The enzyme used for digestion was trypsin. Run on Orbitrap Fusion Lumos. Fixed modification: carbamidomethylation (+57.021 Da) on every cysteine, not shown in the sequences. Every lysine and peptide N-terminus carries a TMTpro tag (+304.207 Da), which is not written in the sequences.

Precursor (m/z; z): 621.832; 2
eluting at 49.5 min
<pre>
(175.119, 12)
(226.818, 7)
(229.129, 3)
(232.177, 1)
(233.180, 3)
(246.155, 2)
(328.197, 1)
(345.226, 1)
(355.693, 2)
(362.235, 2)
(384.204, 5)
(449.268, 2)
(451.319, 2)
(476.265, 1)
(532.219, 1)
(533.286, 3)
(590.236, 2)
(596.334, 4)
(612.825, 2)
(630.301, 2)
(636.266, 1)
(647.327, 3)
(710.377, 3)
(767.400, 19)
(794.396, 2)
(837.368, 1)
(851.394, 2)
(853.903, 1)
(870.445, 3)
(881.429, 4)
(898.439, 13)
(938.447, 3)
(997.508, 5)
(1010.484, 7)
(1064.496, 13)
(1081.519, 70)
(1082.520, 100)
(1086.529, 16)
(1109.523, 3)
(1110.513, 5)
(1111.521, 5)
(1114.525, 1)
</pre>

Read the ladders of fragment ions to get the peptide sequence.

Taking the precursor at m/z 621.832 with its charge of 2+, we get a neutral mass of 1241.649 Da.

y fragments, read from the C-terminus, starting with one water and one proton (19.018):
y1 175.119: +156.101 = R
y2 246.155: +71.036 = A
y3 345.226: +99.071 = V
y4 476.265: +131.039 = M
y5 533.286: +57.021 = G
y6 647.327: +114.041 = N
y7 794.396: +147.069 = F
y8 881.429: +87.033 = S
MH+ exceeds the last y ion by 361.23, corresponding to G with the terminal +304.21

Stepping through the b ions from the N-terminus, beginning from a proton (1.007):
b1 362.235: +361.228 = G with the terminal +304.21
b2 449.268: +87.033 = S
b3 596.334: +147.066 = F
b4 710.377: +114.043 = N
b5 767.400: +57.023 = G
b6 898.439: +131.039 = M
b7 997.508: +99.069 = V
From the final b ion to the whole peptide (MH+ minus water): 227.14 = possibly A + R, or L/I + N, or Q + V (order not shown)

The peptide in the match is GSFNGMVAR, at 1241.651 Da by calculation.

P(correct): 0.99
Ion assignments: 175.119 is y1+ +R; 246.155 is y2+ +A; 345.226 is y3+ +V; 476.265 is y4+ +M; 533.286 is y5+ +G; 647.327 is y6+ +N; 794.396 is y7+ +F; 881.429 is y8+ +S; 362.235 is b1+ +G; 449.268 is b2+ +S; 596.334 is b3+ +F; 710.377 is b4+ +N; 767.400 is b5+ +G; 898.439 is b6+ +M; 997.508 is b7+ +V; 229.129 is y2-NH3+; 328.197 is y3-NH3+; 630.301 is y6-NH3+; 870.445 is a6+; 612.825 is precursor-H2O++